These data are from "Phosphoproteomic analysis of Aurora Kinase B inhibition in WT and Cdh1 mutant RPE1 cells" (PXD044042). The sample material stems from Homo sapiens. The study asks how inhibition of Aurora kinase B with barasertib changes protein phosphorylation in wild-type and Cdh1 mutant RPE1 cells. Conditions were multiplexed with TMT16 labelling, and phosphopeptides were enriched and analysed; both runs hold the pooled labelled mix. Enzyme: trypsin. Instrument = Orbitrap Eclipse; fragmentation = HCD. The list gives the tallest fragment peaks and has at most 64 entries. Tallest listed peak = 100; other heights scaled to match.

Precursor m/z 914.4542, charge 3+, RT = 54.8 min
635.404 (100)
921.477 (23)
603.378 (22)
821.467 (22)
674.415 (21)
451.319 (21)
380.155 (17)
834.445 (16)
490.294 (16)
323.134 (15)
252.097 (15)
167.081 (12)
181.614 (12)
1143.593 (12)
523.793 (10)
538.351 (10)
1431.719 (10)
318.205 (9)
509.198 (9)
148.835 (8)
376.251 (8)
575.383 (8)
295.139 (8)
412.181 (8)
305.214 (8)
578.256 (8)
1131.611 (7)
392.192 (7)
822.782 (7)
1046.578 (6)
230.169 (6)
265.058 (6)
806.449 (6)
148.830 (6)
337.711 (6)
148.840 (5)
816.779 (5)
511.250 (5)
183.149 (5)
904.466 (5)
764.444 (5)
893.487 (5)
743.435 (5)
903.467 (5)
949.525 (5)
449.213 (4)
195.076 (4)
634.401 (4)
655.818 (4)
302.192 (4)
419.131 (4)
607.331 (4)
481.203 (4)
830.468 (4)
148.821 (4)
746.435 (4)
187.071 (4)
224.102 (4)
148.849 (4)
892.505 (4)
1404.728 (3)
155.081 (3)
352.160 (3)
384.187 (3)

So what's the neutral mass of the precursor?
(m/z − 1.00728) × 3 = 2740.341 Da.

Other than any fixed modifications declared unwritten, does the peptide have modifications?
Yes, namely a TMTpro tag on the N-terminus, carbamidomethylation on C5, phosphorylation on S14 and a TMTpro tag on K22.

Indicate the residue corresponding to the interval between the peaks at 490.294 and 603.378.
A difference of 113.084 is observed; it matches leucine or isoleucine (L/I), residue mass 113.084.

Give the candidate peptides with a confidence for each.
(tmtpro)-ANLAC(cam)SPLGGGEPS(ph)PGAGEPSK(tmtpro)
Match probability: 0.99

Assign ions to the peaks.
635.404 [y3], 921.477 [b6], 603.378 [b3], 821.467 [y5], 674.415 [b4], 451.319 [y1], 834.445 [b5], 490.294 [b2], 523.793 [y8²⁺], 538.351 [y2], 1431.719 [b12], 318.205 [y3²⁺], 376.251 [b1], 575.383 [a3], 412.181 [internal PGAGE], 305.214 [intact tag], 1131.611 [b8], 1046.578 [y8], 265.058 [internal PS(ph)], 806.449 [a5], 511.250 [internal PLGGGE], 904.466 [b6-H2O+i], 764.444 [y4], 893.487 [a6], 903.467 [b6-H2O], 949.525 [y7], 655.818 [y10²⁺], 419.131 [internal PS(ph)PG], 746.435 [y4-H2O], 187.071 [internal GE], 892.505 [y6], 155.081 [internal PG]

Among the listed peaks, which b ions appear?
b1, b2, b3, b4, b5, b6, b8 and b12.